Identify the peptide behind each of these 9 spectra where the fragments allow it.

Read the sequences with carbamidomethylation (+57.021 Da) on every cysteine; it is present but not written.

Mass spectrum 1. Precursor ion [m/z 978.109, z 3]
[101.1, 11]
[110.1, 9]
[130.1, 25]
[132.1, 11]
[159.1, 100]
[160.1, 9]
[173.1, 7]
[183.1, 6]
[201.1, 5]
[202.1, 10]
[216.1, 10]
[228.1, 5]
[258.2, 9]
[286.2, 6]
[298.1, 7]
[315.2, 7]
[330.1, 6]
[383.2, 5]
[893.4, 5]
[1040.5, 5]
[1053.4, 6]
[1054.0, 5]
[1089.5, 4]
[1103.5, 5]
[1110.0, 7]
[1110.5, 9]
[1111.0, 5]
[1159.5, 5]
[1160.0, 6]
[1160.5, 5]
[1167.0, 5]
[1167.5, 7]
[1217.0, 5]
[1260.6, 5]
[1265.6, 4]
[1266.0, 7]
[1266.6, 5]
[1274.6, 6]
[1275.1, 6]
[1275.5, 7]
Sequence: none found

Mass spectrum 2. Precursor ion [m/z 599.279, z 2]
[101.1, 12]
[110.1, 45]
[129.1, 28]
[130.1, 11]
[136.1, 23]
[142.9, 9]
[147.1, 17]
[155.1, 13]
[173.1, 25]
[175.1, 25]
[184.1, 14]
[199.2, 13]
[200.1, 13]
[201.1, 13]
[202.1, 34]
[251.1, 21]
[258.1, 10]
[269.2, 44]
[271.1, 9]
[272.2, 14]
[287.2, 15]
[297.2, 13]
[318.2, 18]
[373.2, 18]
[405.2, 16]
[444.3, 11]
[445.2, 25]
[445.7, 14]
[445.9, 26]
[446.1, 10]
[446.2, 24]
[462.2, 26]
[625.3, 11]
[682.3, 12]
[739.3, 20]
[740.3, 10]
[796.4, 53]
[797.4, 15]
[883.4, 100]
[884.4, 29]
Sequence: no reliable match

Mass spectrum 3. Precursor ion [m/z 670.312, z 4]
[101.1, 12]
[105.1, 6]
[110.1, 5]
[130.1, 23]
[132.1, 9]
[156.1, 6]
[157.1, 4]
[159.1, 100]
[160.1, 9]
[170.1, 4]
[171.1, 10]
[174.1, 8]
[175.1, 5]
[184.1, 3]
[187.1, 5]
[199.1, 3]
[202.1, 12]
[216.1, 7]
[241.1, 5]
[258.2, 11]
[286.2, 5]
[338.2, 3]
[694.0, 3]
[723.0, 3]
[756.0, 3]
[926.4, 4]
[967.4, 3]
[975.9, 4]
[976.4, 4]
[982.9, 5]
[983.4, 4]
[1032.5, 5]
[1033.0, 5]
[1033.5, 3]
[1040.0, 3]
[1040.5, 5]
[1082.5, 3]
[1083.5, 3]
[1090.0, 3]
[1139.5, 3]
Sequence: no peptide assigned

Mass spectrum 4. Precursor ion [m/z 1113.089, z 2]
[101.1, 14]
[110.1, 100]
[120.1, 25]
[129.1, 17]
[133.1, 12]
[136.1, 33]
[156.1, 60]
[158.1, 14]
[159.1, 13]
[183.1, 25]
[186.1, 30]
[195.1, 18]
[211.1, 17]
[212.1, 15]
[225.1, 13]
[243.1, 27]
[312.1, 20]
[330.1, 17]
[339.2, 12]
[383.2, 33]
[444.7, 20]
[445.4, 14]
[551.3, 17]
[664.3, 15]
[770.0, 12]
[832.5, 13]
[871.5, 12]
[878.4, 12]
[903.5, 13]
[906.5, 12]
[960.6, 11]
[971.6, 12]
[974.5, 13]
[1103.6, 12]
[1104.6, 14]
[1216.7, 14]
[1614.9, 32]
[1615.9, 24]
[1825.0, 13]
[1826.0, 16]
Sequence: no confident match

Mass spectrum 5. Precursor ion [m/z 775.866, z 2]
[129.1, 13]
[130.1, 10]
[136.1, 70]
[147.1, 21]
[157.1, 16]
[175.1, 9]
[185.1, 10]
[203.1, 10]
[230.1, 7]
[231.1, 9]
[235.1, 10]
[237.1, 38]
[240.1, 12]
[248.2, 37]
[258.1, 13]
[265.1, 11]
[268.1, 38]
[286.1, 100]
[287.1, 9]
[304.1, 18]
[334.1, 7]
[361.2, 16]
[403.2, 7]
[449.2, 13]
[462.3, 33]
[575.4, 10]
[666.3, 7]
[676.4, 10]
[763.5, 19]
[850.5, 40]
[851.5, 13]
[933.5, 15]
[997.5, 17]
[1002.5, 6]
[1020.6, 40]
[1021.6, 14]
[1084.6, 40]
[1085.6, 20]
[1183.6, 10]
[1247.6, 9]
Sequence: unknown

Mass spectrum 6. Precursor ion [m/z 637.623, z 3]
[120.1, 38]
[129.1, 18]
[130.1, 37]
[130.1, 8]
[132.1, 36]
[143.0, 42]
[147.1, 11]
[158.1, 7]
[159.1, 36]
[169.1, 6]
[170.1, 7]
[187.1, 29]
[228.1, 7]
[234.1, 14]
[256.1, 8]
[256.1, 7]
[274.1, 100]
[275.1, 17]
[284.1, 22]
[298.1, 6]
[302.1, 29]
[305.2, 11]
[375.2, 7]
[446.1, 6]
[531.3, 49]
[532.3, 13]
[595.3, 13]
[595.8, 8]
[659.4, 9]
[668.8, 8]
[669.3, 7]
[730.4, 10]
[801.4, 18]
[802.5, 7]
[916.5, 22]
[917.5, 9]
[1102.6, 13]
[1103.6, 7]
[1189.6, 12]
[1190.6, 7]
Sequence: unassigned

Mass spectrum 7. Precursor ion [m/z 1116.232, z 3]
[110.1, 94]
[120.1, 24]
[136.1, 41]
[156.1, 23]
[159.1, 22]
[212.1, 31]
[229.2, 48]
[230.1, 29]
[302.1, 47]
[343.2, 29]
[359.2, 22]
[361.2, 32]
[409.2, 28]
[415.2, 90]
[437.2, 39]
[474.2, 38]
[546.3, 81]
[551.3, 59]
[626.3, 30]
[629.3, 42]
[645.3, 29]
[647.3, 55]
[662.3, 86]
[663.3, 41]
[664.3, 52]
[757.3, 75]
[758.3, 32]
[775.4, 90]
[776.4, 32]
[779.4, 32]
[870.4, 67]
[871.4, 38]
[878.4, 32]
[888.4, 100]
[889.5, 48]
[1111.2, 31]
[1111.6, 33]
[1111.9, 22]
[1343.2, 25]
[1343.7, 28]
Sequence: no reliable match

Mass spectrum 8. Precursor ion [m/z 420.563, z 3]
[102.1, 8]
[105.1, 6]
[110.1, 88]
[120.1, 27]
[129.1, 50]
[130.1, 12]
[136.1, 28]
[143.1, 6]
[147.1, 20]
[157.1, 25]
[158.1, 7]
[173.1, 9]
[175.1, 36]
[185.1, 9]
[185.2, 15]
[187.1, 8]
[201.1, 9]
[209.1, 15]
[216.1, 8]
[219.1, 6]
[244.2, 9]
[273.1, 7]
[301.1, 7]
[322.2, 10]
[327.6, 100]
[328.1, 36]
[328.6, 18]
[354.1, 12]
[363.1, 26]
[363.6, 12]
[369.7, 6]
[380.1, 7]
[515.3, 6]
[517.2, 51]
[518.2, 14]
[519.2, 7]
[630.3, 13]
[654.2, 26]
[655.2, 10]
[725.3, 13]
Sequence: not identified

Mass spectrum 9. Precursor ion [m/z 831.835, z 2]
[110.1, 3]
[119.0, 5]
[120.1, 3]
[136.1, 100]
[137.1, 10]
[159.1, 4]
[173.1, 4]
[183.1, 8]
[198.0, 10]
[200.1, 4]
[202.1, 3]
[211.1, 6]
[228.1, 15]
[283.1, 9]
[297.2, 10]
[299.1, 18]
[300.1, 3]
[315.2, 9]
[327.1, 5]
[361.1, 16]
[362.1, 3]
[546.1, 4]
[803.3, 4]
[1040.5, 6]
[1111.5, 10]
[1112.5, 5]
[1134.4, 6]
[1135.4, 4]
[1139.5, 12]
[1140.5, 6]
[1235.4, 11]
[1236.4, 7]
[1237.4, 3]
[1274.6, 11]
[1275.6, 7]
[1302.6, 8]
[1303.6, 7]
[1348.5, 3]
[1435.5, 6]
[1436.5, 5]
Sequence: no reliable match

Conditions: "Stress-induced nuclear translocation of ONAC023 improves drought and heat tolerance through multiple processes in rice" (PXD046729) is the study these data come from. The sample is from Oryza sativa. The study asks how the rice NAC transcription factor ONAC023 is moved into the nucleus under drought and heat stress. Anti-FLAG immunoprecipitation followed by mass spectrometry was done on seedlings of a line overexpressing FLAG-tagged ONAC023 and on wild-type seedlings, after drought or heat stress, in two repeats, to find interacting proteins. Mass spectrometer used: LTQ Orbitrap Velos. Expect fragment mass errors of up to 0.5 m/z.